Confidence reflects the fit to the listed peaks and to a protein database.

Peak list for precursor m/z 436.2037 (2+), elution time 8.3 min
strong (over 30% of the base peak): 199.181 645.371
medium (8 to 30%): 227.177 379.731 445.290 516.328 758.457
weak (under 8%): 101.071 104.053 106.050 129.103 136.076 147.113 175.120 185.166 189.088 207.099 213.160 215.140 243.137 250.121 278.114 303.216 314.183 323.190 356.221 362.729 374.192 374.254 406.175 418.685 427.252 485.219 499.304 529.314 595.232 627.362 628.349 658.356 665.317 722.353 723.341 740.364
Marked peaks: 106.050 [y1 +S] | 207.099 [y2 +T] | 740.364 [y6] | 374.192 [b3 +MKN] | 665.317 [b5 +YQ] | 189.088 [y2-H2O] | 595.232 [y5-NH3] | 722.353 [y6-H2O] | 723.341 [y6-NH3] | 101.071 [imm Q] | 104.053 [imm M] | 136.076 [imm Y]
Ranking:
  MKNYQTS | 0.75
  anything else | 0.25

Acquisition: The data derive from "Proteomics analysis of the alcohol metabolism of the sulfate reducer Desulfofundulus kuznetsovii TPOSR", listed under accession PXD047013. The specimen is from Desulfofundulus sp. TPOSR. Sample conditions: strain: TPOSR (DSM 110707); genome: GCF_011393055.1; material: cells; treatment: lactate (20 mM) as electron donor; time: mid-exponential phase. The peptides result from digestion with trypsin. The instrument in this experiment was Orbitrap Exploris 480; ions were fragmented by HCD.